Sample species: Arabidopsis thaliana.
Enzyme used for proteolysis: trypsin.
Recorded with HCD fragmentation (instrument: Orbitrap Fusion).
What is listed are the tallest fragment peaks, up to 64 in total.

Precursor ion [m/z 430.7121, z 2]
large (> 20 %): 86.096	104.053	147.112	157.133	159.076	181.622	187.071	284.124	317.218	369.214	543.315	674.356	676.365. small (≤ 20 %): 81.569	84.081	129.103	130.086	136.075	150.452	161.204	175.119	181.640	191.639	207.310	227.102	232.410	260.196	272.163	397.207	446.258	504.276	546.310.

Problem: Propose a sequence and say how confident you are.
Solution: DAMPEGIK [99%]

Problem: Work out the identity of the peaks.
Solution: 147.112 (y1); 260.196 (y2); 317.218 (y3); 446.258 (y4); 543.315 (y5); 272.163 (y5(2+)); 674.356 (y6); 187.071 (b2); 129.103 (y1-18); 130.086 (y1-17); 159.076 (a2); 227.102 (internal PE); 284.124 (internal PEG); 397.207 (internal PEGI); 84.081 (imm K-17); 86.096 (imm L/I); 104.053 (imm M)